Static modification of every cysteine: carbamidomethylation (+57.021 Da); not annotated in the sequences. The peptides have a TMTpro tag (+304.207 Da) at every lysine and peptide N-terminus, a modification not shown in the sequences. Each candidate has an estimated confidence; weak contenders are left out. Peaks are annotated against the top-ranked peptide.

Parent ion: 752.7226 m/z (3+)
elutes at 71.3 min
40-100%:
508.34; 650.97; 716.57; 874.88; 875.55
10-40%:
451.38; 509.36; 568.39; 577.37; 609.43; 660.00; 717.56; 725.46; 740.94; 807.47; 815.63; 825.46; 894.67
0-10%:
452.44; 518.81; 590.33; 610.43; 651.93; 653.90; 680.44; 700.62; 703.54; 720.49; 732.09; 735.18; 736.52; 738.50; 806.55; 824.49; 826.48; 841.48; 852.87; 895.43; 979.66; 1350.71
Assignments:
451.38  y1 +K
508.34  y2 +G
609.43  y3 +T
738.50  y4 +E
825.46  y5 +S
806.55  b5
660.00  b9 2+
716.57  b10 2+ +I
824.49  b12 2+ +SE
874.88  b13 2+ +T
720.49  y4-H2O
807.47  y5-H2O
577.37  b8-H2O 2+
650.97  b9-H2O 2+
815.63  b12-H2O 2+
894.67  b14-H2O 2+
452.44  y1 iso1
509.36  y2 iso1
610.43  y3 iso1
826.48  y5 iso1
Top candidate: AEDDAYTTFISETGK
Conf.: secure
Modifications: only the fixed ones
Chemical formula: C87[13C]14H156N18[15N]4O35
Calculated mass: 2255.1455 Da
Share of listed intensity explained: 72%
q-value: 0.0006

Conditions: organism=Homo sapiens. Sample details: material: retina (macular punch inferior to fovea); mixed in multiplex: post-mortem interval 12 h and 18 h, 7 donors; fraction: high pH fraction 21% acetonitrile. Proteins were cut into peptides with trypsin. MS/MS on Orbitrap Eclipse, fragmentation by CID. Fragment masses are of low resolution, good to about 0.5 m/z.